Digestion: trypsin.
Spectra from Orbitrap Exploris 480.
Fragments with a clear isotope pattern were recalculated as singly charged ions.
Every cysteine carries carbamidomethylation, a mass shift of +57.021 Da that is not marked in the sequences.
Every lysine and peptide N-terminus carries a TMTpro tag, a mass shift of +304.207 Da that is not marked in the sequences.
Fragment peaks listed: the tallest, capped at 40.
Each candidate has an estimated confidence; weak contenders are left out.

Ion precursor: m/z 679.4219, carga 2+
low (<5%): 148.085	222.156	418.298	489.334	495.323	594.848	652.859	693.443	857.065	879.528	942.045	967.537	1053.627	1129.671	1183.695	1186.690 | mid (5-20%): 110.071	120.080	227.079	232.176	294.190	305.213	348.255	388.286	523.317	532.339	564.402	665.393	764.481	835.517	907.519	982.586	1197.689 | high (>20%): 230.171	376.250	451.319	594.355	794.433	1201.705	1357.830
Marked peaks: 451.319: y1 +K; 564.402: y2 +L; 693.443: y3 +E; 764.481: y4 +A; 835.517: y5 +A; 982.586: y6 +F; 376.250: b1 +A; 523.317: b2 +F; 594.355: b3 +A; 665.393: b4 +A; 794.433: b5 +E; 907.519: b6 +L; 348.255: a1; 495.323: a2; 879.528: a6; 1357.830: precursor; 120.080: imm F; 305.213: whole tag
Plausible peptides:
#1 AFAAELK: near certain, 99%
Mods: only the fixed ones | Formula: C51[13C]14H106N10[15N]4O16 | Precursor error: +2.2 ppm | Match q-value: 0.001 | Observed mass: 1356.829 Da | Residues the ladder does not order: none